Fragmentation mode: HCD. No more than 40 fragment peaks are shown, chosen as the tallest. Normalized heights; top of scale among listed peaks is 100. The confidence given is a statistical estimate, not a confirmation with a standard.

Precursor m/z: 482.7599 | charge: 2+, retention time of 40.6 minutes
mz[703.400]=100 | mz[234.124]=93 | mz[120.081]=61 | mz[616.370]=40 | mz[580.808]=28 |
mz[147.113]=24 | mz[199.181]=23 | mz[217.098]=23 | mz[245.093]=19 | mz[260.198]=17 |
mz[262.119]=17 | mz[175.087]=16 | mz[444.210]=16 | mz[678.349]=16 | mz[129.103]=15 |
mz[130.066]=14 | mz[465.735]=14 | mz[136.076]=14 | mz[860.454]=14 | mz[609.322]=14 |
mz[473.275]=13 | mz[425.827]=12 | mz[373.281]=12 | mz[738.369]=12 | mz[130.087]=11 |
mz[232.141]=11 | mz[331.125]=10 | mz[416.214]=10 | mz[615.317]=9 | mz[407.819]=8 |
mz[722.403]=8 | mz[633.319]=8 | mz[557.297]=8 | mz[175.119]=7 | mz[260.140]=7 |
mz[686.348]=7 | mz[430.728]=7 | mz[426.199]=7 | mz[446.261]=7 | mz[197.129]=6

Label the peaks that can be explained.
y1 +K (147.113); y2 +L (260.198); y3 +L (373.281); y6 +GAD (616.370); y7 +S (703.400); b2 +NF (262.119); y1-H2O (129.103); y1-NH3 (130.087); b2-NH3 (245.093); a2 (234.124); internal SGAD (331.125); imm F (120.081)

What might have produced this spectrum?
1. NFSGADLLK (almost certain, 99%)

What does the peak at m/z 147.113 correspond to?
Assignment for m/z 147.113: y1, i.e. the last residue (K), charge 1+.

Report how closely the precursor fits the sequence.
The mass error is +2.8 ppm, as the calculated m/z is 482.7585.

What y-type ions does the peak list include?
y1, y2, y3, y6 and y7.

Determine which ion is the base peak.
m/z 703.400 represents y7, namely the last 7 residues (SGADLLK), charge 1+.